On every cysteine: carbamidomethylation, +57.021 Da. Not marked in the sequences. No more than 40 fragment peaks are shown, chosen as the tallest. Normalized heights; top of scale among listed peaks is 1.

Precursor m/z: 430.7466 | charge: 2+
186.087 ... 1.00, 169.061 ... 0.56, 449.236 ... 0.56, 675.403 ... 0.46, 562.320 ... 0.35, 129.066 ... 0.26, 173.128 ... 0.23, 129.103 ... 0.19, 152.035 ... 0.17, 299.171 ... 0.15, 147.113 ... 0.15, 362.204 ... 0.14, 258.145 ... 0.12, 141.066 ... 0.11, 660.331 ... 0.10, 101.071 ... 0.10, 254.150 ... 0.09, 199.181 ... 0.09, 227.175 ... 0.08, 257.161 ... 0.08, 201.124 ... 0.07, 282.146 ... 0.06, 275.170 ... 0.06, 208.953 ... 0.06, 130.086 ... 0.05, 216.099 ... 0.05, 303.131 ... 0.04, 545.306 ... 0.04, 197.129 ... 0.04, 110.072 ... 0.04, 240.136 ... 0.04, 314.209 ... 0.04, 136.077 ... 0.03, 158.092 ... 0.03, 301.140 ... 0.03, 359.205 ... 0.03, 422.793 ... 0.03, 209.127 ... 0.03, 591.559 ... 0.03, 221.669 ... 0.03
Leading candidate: GQLISSQK [99%]
Mods: none
Elemental formula: C36H65N11O13
Precursor mass error: +2.7 ppm
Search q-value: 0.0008
Protein match: LOW QUALITY PROTEIN: complement C3 (LOC106586139, A0A1S3PMF1)
Taxon: Salmo salar
Measured neutral mass: 859.479 Da
Ion assignments:
m/z 147.113: y1
m/z 275.170: y2
m/z 362.204: y3
m/z 449.236: y4
m/z 562.320: y5
m/z 675.403: y6
m/z 186.087: b2
m/z 299.171: b3
m/z 129.103: y1-18
m/z 130.086: y1-17
m/z 257.161: y2-18
m/z 258.145: y2-17
m/z 169.061: b2-17
m/z 282.146: b3-17
m/z 158.092: a2
m/z 173.128: int. IS-28
m/z 199.181: int. LI-28
m/z 201.124: int. IS
m/z 216.099: int. SQ
m/z 227.175: int. LI
m/z 303.131: int. SSQ
m/z 314.209: int. LIS
m/z 101.071: Q immonium

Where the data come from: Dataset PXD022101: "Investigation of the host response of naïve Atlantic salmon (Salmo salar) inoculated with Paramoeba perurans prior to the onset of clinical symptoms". Source species: Salmo salar. The enzyme used for digestion was trypsin. The peptide ions were fragmented by HCD; the mass spectrometer was Q Exactive.